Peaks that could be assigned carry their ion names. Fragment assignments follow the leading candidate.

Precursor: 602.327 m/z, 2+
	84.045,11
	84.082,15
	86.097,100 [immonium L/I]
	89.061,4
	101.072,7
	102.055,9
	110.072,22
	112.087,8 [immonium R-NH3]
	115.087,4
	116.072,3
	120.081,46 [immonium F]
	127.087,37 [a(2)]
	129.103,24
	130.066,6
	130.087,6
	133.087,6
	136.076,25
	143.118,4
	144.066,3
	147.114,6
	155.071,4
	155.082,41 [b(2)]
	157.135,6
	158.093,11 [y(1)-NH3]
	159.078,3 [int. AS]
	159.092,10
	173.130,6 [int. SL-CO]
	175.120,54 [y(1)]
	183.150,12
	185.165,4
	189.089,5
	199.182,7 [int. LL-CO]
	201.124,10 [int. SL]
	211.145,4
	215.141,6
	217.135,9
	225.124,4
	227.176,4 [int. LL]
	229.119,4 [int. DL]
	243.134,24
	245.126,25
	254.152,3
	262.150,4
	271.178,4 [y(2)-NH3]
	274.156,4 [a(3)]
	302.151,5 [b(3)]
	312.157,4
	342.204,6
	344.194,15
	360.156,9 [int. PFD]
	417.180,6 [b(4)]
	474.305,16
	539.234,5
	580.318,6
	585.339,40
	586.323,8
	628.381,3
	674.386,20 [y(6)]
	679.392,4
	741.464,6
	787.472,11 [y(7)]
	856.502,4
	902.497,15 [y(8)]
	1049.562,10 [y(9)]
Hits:
#1 GPFDLS[+27.9949]ASLLR (0.45)
#2 GPFDLSAS[+27.9949]LLR (0.45)
#3 another sequence or form (0.10)
Positional isomers that this scan does not fully resolve.

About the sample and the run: Sample source (organism): Nitrospira moscoviensis. Conditions of this sample: strain: M-1; genome: NZ_CP011801.1; material: cells; medium: NOB mineral salts medium with nitrite; setting: membrane bioreactor, steady state; extract: membrane protein fraction (DDM solubilised). Protease: trypsin. Tandem mass spectra were obtained on Q Exactive.